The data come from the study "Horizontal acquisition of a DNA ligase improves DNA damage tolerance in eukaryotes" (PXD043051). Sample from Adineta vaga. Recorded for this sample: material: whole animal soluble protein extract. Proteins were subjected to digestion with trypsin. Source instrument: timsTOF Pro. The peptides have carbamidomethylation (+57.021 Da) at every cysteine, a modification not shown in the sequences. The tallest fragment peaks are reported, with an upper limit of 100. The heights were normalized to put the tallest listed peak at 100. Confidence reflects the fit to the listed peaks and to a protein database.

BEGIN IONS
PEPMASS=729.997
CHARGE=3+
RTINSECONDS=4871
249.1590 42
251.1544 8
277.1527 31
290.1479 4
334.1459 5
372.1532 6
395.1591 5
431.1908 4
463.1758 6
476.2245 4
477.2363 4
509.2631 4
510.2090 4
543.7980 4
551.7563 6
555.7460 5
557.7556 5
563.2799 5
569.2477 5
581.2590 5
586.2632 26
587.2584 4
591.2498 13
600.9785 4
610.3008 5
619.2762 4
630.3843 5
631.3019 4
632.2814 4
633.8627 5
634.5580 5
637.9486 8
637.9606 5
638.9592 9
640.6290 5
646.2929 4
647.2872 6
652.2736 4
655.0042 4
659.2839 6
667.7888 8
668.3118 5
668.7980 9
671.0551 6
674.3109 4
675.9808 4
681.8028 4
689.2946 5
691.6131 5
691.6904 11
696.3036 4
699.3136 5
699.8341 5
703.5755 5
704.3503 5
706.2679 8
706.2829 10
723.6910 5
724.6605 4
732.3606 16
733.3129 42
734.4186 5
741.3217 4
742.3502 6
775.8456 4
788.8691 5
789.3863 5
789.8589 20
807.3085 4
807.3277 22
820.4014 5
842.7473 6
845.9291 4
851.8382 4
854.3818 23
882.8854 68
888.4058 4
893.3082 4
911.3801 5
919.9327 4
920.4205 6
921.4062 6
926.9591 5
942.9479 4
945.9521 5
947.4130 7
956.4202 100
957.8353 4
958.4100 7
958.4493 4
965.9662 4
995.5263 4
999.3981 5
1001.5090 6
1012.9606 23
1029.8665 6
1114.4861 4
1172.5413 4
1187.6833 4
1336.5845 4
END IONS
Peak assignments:
249.1590	a2+
277.1527	b2+
290.1479	y2+
395.1591	y6-H2O++
476.2245	y3+
557.7556	y9++
586.2632	y10++
591.2498	y4+
637.9486	y16+++
659.2839	y11-NH3++
667.7888	y11++
706.2829	y5+
733.3129	y12++
789.8589	y13++
807.3277	y6+
854.3818	y14++
882.8854	y15++
920.4205	y7+
947.4130	y16-H2O++
956.4202	y16++
1012.9606	y17++
1114.4861	y9+
Sequence: YLFGEIMYGGHITDDWDR
Confidence in the match: medium
Other possibilities: YIFGEIMYGGHITDDWDR - very low
The sequence fits with Ile and with Leu.
Precursor neutral mass: 2186.969 Da